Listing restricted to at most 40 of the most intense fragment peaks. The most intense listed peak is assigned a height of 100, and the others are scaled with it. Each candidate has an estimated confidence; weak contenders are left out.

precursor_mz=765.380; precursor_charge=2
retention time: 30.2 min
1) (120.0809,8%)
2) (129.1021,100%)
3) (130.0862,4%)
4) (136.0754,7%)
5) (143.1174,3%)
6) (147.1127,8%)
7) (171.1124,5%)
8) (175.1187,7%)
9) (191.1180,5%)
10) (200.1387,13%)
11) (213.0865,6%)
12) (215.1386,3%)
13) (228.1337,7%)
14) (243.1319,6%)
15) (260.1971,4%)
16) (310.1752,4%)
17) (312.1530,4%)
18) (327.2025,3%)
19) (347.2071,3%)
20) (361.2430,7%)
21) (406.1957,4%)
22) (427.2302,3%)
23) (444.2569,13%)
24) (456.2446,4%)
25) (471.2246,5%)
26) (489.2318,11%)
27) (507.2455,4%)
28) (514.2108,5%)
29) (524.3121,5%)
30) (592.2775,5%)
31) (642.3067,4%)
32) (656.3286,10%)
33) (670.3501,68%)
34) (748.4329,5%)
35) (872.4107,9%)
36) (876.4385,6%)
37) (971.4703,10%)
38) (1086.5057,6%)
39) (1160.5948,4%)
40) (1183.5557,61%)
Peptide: FAKPDVSDPEPTAR, confident
Modified residues: none | Chemical formula: C67H104N18O23 | Calculated mass: 1528.7522 Da | Bonds covered: 9 of 13 | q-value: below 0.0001 | From protein: Ankyrin repeat domain 48 (Ankrd48, D3Z4K0) | Protein's organism: Mus musculus | Order taken from the database: F1-A2, S7-D8, P9-E10, T12-A13
Marked peaks: F immonium 120.0809, y1 175.1187, a2 191.1180, int AK 200.1387, int PD 213.0865, int PDV 312.1530, b3 347.2071, b4-NH3 427.2302, b4 444.2569, int PDVSD 514.2108, b11²⁺ 592.2775, y12²⁺ 656.3286, y6 670.3501, y8 872.4107, y9 971.4703, b10 1086.5057, b11 1183.5557

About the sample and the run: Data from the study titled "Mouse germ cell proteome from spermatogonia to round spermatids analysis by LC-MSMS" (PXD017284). Organism(s): Mus musculus. Recorded for this sample: material: male germ cells; time: round spermatids; fraction: fraction 1. Proteins were proteolysed with trypsin. MS instrument: Q Exactive HF | fragmentation: HCD.